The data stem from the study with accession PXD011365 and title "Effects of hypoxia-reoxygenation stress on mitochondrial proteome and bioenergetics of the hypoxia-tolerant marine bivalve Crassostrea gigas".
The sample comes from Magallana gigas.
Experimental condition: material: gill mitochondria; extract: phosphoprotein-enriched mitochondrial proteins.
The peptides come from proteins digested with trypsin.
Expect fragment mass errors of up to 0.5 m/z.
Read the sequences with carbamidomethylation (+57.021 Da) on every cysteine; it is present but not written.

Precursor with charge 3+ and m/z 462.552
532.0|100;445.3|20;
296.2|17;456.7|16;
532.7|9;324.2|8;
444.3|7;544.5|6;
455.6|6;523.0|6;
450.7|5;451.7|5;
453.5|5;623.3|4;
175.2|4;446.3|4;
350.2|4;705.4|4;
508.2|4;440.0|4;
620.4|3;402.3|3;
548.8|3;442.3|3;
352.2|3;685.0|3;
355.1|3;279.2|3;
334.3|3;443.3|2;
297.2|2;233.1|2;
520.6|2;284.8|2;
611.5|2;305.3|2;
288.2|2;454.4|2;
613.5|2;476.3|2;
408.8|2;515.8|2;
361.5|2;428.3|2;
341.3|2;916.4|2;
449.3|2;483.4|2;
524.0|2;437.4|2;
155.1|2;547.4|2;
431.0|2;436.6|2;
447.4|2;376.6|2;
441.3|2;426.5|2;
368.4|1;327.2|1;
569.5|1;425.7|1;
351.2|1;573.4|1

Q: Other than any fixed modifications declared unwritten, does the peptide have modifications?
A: No.

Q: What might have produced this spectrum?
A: CYPDKVDFVDK
Reliability: very high, 99%

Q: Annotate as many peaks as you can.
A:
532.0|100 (y9^2+);445.3|20 (?);
296.2|17 (a2);456.7|16 (prec-18^3+);
532.7|9 (?);324.2|8 (b2);
444.3|7 (?);544.5|6 (?);
455.6|6 (?);523.0|6 (?);
450.7|5 (?);451.7|5 (?);
453.5|5 (?);623.3|4 (y5);
175.2|4 (?);446.3|4 (?);
350.2|4 (?);705.4|4 (?);
508.2|4 (?);440.0|4 (b7^2+);
620.4|3 (b10^2+);402.3|3 (?);
548.8|3 (?);442.3|3 (?);
352.2|3 (?);685.0|3 (?);
355.1|3 (?);279.2|3 (?);
334.3|3 (?);443.3|2 (?);
297.2|2 (?);233.1|2 (?);
520.6|2 (?);284.8|2 (?);
611.5|2 (?);305.3|2 (?);
288.2|2 (?);454.4|2 (?);
613.5|2 (?);476.3|2 (?);
408.8|2 (?);515.8|2 (?);
361.5|2 (?);428.3|2 (?);
341.3|2 (?);916.4|2 (?);
449.3|2 (?);483.4|2 (?);
524.0|2 (?);437.4|2 (?);
155.1|2 (?);547.4|2 (?);
431.0|2 (?);436.6|2 (?);
447.4|2 (?);376.6|2 (?);
441.3|2 (?);426.5|2 (?);
368.4|1 (?);327.2|1 (?);
569.5|1 (?);425.7|1 (?);
351.2|1 (?);573.4|1 (?)

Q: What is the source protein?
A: Vacuolar protein sorting-associated protein 35 (A0A8W8JX11), residues 364 to 374; it is shared, with other genes numbering 2.